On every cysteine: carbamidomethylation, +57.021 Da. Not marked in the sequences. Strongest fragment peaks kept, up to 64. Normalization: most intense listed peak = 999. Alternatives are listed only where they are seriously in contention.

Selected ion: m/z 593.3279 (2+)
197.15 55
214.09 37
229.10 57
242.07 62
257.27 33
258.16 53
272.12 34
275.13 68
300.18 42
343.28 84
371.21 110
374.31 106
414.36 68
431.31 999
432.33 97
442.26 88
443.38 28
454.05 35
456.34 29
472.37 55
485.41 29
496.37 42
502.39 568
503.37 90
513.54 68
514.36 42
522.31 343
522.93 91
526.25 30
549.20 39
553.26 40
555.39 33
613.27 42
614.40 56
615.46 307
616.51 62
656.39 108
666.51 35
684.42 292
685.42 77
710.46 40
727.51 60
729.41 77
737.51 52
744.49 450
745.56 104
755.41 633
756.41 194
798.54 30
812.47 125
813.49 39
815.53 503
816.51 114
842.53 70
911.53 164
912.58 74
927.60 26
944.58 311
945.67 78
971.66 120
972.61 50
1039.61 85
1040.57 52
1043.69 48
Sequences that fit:
1. AAVEAELAGVQK	99%
PTMs: none | Formula: C51H88N14O18 | Monoisotopic mass: 1184.6401 Da | Error: +1.0 ppm | Share of listed intensity explained: 84% | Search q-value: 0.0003 | Species: Mesomycoplasma hyopneumoniae | Order taken from the database: none
Fragment ions:
- 431.31: y4
- 755.41: b8
- 502.39: y5
- 815.53: y8
- 744.49: y7
- 522.31: y10++
- 944.58: y9
- 615.46: y6
- 684.42: b7
- 756.41: b8 13C
- 911.53: b10
- 812.47: b9
- 816.51: y8 13C
- 371.21: b4
- 656.39: a7
- 374.31: y3
- 745.56: y7 13C
- 432.33: y4 13C
- 503.37: y5 13C
- 442.26: b5
- 1039.61: b11
- 343.28: a4
- 945.67: y9 13C
- 685.42: b7 13C
- 912.58: b10 13C
- 275.13: y2
- 616.51: y6 13C
- 242.07: b3
- 258.16: y2-NH3
- 737.51: b8-H2O
- 1040.57: b11 13C
- 1043.69: y10
- 553.26: b6-H2O
- 813.49: b9 13C
- 257.27: y2-H2O
- 798.54: y8-NH3
- 485.41: y5-NH3
- 443.38: b5 13C
- 927.60: y9-NH3

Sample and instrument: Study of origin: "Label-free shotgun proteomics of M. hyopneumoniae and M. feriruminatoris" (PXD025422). Species in the dataset: Mesomycoplasma hyopneumoniae 232 and Mycoplasma feriruminatoris. Sample details: strain: 232; material: cells; medium: Hayflick medium without glucose with 0.5% sodium pyruvate; time: 48 h growth. Peptides were generated by digestion with trypsin. Precursors were fragmented using CID; instrument: LTQ Orbitrap Velos. Fragment tolerance: 0.5 m/z.